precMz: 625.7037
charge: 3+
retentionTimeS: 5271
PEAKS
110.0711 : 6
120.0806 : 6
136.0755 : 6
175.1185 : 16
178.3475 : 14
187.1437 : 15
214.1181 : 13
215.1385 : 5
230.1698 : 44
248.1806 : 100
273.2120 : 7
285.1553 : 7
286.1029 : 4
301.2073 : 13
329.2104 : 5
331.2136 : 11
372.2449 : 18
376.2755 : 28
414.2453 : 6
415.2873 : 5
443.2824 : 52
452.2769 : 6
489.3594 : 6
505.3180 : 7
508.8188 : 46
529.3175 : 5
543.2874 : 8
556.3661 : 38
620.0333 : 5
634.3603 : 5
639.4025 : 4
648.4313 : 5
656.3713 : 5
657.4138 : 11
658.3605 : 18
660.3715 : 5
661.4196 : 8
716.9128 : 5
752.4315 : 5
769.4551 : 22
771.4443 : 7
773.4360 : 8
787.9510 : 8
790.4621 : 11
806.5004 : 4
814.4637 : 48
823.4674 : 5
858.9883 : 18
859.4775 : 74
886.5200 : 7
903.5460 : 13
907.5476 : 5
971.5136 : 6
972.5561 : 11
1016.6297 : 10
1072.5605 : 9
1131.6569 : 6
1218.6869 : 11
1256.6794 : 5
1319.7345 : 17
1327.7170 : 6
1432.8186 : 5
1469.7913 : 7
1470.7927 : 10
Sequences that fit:
#1 [TMT6plex]-TVLNSEVLEQ[Deamidated]RK[TMT6plex] 0.98
Mods: a TMT 6/10/11-plex tag on the N-terminus, deamidation on Q10 and a TMT 6/10/11-plex tag on K12; Molecular formula: C76[13C]8H145N19[15N]2O26; Calculated monoisotopic mass: 1874.0879 Da; Error: +0.7 ppm; Protein match: Shootin-1 (SHTN1, A0MZ66); Location: 187-198; Organism: Homo sapiens; Neutral mass: 1874.089 Da
Annotated peaks: 230.1698 -> cleaved tag; 376.2755 -> y1; 452.2769 -> y5²⁺; 620.0333 -> parent-NH3³⁺; 639.4025 -> b4-H2O; 657.4138 -> b4; 658.3605 -> y9-NH3²⁺; 661.4196 -> y3; 773.4360 -> y4-NH3; 790.4621 -> y4; 886.5200 -> y5-NH3; 903.5460 -> y5; 972.5561 -> b7; 1131.6569 -> y7; 1218.6869 -> y8

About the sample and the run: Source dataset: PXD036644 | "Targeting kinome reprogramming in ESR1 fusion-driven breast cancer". Organisms in this study: Homo sapiens and Mus musculus. Conditions of this sample: material: patient-derived xenograft tumor; clinical group: ER-positive breast cancer; fraction: 04. enzyme=trypsin. The instrument was LTQ Orbitrap, and the fragmentation method was HCD.